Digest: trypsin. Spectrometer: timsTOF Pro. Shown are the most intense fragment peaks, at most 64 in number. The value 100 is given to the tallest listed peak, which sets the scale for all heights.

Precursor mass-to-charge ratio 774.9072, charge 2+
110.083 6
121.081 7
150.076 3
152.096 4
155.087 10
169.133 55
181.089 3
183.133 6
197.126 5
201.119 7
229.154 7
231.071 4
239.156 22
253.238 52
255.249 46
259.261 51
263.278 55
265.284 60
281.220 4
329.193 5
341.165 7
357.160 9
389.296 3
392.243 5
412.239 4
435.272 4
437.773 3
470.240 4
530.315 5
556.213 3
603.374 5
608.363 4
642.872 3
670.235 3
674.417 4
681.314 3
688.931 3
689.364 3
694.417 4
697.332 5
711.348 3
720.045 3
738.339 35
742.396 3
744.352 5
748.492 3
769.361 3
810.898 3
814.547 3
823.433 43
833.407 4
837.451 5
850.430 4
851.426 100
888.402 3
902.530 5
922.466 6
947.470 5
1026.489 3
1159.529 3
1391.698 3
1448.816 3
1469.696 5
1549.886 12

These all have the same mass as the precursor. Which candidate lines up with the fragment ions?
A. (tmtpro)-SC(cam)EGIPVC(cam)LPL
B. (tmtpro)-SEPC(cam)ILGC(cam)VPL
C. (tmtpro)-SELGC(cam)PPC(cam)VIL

Option A. Matches (b and y ions) = 5 for A, 2 for B and 2 for C.

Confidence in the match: 95%
Matched peaks: {"b5": 851.43, "a5": 823.43, "b4": 738.34, "internal PVC(cam)": 357.16, "y2": 229.15, "b1": 392.24, "b5-18": 833.41, "internal IPVC(cam)": 470.24, "b3": 681.31}